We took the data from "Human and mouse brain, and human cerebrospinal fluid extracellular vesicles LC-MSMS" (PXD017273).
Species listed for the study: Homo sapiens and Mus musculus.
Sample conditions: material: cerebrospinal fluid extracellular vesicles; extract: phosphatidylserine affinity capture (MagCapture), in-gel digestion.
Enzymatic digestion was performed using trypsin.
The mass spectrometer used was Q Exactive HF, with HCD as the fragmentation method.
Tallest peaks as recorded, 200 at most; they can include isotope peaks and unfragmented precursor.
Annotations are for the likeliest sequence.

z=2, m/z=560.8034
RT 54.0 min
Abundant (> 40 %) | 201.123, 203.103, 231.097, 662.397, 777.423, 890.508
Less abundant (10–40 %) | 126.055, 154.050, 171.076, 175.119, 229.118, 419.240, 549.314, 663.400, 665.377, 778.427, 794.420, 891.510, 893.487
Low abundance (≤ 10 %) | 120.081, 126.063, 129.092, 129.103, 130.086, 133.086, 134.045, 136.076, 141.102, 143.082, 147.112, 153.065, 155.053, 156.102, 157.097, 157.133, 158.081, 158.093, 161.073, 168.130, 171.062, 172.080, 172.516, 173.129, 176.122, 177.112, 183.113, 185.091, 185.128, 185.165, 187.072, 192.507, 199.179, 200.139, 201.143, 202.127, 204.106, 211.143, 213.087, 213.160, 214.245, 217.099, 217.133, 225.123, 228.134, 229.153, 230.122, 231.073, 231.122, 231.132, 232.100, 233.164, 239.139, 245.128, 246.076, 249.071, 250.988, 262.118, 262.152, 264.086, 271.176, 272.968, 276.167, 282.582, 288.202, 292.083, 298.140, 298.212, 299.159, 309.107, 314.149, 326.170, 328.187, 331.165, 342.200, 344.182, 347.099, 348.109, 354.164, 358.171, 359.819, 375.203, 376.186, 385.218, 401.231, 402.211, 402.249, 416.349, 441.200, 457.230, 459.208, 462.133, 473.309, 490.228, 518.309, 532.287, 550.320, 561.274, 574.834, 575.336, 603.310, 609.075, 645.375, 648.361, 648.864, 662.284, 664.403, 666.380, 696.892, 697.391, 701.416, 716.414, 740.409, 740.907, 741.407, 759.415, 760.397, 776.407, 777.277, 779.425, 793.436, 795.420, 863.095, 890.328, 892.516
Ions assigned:
147.112  y1 +K
777.423  y6
890.508  y7 +L
231.097  b2 +ET
344.182  b3 +L
760.397  b6 +RPY
129.103  y1-H2O
130.086  y1-NH3
229.153  y2-NH3
603.310  y5-H2O
759.415  y6-H2O
213.087  b2-H2O
326.170  b3-H2O
203.103  a2
136.076  imm. Y
204.106  a2 iso1
232.100  b2 iso1
778.427  y6 iso1
779.425  y6 iso2
891.510  y7 iso1
892.516  y7 iso2
Rank 1: ETLRPYDVK (confidence 30%)
Measured neutral mass: 1119.592 Da